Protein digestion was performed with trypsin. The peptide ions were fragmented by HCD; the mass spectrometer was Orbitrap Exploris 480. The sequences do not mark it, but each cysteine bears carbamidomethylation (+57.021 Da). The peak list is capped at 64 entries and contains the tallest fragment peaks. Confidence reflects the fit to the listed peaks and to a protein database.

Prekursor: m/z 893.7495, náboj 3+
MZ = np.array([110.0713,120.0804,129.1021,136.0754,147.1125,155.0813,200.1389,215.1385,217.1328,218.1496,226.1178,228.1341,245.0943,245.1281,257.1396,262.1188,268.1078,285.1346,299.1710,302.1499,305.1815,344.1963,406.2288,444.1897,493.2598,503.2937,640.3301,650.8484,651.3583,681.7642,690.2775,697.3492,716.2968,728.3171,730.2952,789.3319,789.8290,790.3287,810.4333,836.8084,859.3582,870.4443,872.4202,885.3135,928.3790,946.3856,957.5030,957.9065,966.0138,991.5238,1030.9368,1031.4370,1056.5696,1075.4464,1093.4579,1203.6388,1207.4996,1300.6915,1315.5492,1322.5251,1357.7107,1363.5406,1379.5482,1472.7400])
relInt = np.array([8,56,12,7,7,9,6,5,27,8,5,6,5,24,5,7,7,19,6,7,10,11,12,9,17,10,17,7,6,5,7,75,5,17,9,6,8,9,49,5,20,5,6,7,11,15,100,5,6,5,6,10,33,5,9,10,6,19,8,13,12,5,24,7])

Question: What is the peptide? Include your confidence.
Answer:
1) FHPM[Oxidation]AQMSFNDGPFVFLGFSTSAK: 98%

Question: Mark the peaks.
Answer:
immonium H: 110.07
immonium F: 120.08
y_1-H2O: 129.10
y_1: 147.11
int. GP: 155.08
y_2-H2O: 200.14
int. PF-CO: 217.13
y_2: 218.15
int. PM[Oxidation]: 245.09
int. PF: 245.13
a_2: 257.14
int. FN: 262.12
b_2: 285.13
int. GPF: 302.15
y_3: 305.18
int. PFV: 344.20
y_4: 406.23
int. PM[Oxidation]AQ: 444.19
y_5: 493.26
y_6: 640.33
y_12++: 650.85
b_12-NH3++: 681.76
b_12++: 690.28
y_7: 697.35
b_6: 728.32
b_13-NH3++: 730.30
y_8: 810.43
b_7: 859.36
parent-CH4SO+++: 872.42
b_8-H2O: 928.38
b_8: 946.39
y_9: 957.50
y_10: 1056.57
b_9-H2O: 1075.45
b_9: 1093.46
y_11: 1203.64
b_10: 1207.50
y_12: 1300.69
b_12-CH4SO: 1315.55
b_11: 1322.53
y_13: 1357.71
b_12: 1379.55
y_14: 1472.74

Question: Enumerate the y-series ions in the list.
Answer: y1, y2, y3, y4, y5, y6, y7, y8, y9, y10, y11, y12, y13 and y14.

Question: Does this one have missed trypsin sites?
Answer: No, none.

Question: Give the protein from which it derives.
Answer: Cupin type-1 domain-containing protein (LOC100780895, K7K4G2, Glycine max), residues 337 to 360.